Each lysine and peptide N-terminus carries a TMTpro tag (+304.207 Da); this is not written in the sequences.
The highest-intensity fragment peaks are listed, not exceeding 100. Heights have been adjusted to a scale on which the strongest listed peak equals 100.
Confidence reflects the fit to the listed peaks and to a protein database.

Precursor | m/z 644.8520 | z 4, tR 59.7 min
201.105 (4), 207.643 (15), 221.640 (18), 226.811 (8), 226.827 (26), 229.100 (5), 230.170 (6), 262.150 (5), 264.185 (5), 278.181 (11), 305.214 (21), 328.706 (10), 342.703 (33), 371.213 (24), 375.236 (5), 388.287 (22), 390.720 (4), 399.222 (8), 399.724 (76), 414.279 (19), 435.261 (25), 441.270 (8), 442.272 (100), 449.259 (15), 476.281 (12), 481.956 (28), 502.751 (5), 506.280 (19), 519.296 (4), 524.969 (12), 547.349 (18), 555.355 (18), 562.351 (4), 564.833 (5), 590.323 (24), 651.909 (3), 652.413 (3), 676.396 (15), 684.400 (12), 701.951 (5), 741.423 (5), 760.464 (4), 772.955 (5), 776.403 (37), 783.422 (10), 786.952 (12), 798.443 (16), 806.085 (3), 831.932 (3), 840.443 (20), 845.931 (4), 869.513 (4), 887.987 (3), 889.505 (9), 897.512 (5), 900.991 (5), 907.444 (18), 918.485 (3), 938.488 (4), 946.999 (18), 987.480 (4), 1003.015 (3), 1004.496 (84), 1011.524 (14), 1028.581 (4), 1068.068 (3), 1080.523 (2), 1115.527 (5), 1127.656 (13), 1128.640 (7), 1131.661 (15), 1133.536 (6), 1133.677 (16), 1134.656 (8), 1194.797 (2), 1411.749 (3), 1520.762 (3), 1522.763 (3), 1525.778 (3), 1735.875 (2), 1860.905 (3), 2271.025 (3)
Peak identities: int PM-28 (201.105) | b1^2 (221.640) | int PM (229.100) | y2 (262.150) | b2^2 (278.181) | intact tag (305.214) | b3^2 (342.703) | b4^2 (371.213) | y3 (375.236) | b5-18^2 (390.720) | b5^2 (399.724) | a1 (414.279) | b1 (442.272) | b6^2 (449.259) | y4 (476.281) | b8^3 (481.956) | y8^2 (502.751) | b7^2 (506.280) | b9^3 (524.969) | int NK (547.349) | b2 (555.355) | int KE (562.351) | y5 (590.323) | int NKE (676.396) | b3 (684.400) | b4 (741.423) | y6 (776.403) | y10^2 (783.422) | b9^2 (786.952) | b5 (798.443) | y11-17^2 (831.932) | y11^2 (840.443) | a6 (869.513) | b6 (897.512) | b11^2 (900.991) | y7 (907.444) | y13^2 (918.485) | y14-17^2 (938.488) | y14^2 (946.999) | y15-17^2 (1003.015) | y8 (1004.496) | y15^2 (1011.524) | y16^2 (1068.068) | y9-18 (1115.527) | y9 (1133.536)
Proposed sequence: HLEGGVNKEPMWNTISR (0.99)
PTMs: only the fixed ones
Elemental formula: C101[13C]14H184N28[15N]4O32S
Theoretical neutral mass: 2575.3826 Da
Precursor mass error: -1.4 ppm
Cleavages seen: 15 of 16
Protein: Sugar transport protein (Bd2163, Q6ML57)
Location: 189-205
Measured neutral mass: 2575.379 Da

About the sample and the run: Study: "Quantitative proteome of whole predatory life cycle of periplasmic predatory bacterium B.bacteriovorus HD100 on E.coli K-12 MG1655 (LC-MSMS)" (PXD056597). Taxon: Bdellovibrio bacteriovorus HD100. Conditions of this sample: strain: HD100 and K-12 MG1655; material: cell pellet; genotype: wild type; medium: Ca/HEPES buffer. Proteins were subjected to digestion with trypsin. The instrument in this experiment was Orbitrap Fusion Lumos.